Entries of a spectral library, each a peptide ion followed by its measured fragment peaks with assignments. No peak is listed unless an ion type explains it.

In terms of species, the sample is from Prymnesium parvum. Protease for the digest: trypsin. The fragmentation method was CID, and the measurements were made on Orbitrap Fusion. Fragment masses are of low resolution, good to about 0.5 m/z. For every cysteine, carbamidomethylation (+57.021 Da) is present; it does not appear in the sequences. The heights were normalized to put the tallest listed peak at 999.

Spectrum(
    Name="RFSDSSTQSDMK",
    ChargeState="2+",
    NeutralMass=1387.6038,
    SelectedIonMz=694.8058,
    peaks=[(260.15, 51, "y2-H2O"), (278.10, 448, "y2"), (304.18, 169, "b2"), (373.24, 23, "b3-H2O"), (393.15, 40, "y3"), (480.26, 90, "y4"), (481.21, 22, "y4 isotope"), (489.25, 23, "b4-NH3"), (506.27, 709, "b4"), (507.26, 149, "b4 isotope"), (593.18, 24, "b5"), (680.32, 68, "b6"), (685.85, 241, "p-H2O++"), (764.25, 19, "b7-NH3"), (781.24, 47, "b7"), (782.28, 31, "b7 isotope"), (796.40, 22, "y7"), (866.27, 28, "y8-NH3"), (883.38, 551, "y8"), (909.41, 126, "b8"), (910.41, 26, "b8 isotope"), (996.51, 49, "b9"), (998.56, 22, "y9"), (1093.54, 22, "b10-H2O"), (1094.42, 44, "b10-NH3"), (1095.34, 27, "b10-NH3 isotope"), (1111.49, 999, "b10"), (1112.45, 506, "b10 isotope"), (1242.51, 241, "b11"), (1243.48, 93, "b11 isotope")]
)
Conf.: very strong, 99%

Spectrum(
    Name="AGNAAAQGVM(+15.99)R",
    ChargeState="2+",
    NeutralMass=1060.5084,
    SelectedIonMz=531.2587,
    peaks=[(175.14, 528, "y1"), (243.06, 331, "b3"), (286.17, 633, "a4"), (297.19, 262, "b4-NH3"), (314.19, 582, "b4"), (322.26, 554, "y2"), (385.19, 634, "b5"), (456.23, 341, "b6"), (478.19, 999, "y4"), (567.29, 187, "b7-NH3"), (606.30, 540, "y5"), (677.36, 554, "y6"), (748.45, 294, "y7")]
)
Conf.: very strong, 99%

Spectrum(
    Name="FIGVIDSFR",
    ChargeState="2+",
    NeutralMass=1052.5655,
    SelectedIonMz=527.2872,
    peaks=[(175.12, 32, "y1"), (233.23, 399, "a2"), (261.16, 322, "b2"), (290.15, 43, "a3"), (318.21, 68, "b3"), (322.21, 21, "y2"), (389.23, 244, "a4"), (409.23, 125, "y3"), (417.24, 305, "b4"), (502.34, 122, "a5"), (518.30, 181, "p-H2O++"), (524.23, 29, "y4"), (620.31, 30, "y5-NH3"), (637.34, 583, "y5"), (638.17, 40, "y5 isotope"), (645.39, 32, "b6"), (736.44, 41, "y6"), (793.47, 999, "y7"), (794.32, 40, "y7 isotope")]
)
Conf.: very strong, 99%

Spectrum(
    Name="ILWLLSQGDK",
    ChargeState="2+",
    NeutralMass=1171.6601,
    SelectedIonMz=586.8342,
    peaks=[(199.22, 137, "a2"), (227.18, 206, "b2"), (319.22, 70, "y3"), (413.19, 287, "b3"), (447.27, 69, "y4"), (473.76, 289, "y8++"), (498.48, 75, "a4"), (526.35, 272, "b4"), (534.31, 618, "y5"), (577.83, 350, "p-H2O++"), (639.41, 436, "b5"), (647.32, 532, "y6"), (726.53, 73, "b6"), (760.50, 350, "y7"), (946.55, 999, "y8")]
)
Conf.: strong, 95%

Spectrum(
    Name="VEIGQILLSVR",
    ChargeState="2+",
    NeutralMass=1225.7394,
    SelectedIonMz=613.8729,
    peaks=[(175.10, 31, "y1"), (201.12, 155, "a2"), (229.17, 368, "b2"), (274.21, 171, "y2"), (342.19, 174, "b3"), (361.20, 999, "y3"), (399.13, 57, "b4"), (456.30, 112, "y4-H2O"), (474.35, 622, "y4"), (499.82, 490, "y9++"), (509.26, 33, "b5-H2O"), (510.31, 60, "b5-NH3"), (527.24, 178, "b5"), (587.38, 576, "y5"), (604.83, 196, "p-H2O++"), (623.39, 44, "b6-NH3"), (640.32, 359, "b6"), (700.58, 317, "y6"), (736.54, 45, "b7-NH3"), (753.48, 385, "b7"), (811.57, 41, "y7-NH3"), (828.59, 153, "y7"), (849.50, 75, "b8-NH3"), (850.53, 35, "b8-NH3 isotope"), (866.67, 443, "b8"), (885.59, 754, "y8"), (953.51, 113, "b9"), (998.78, 886, "y9"), (1034.64, 57, "b10-H2O")]
)
Conf.: very strong, 99%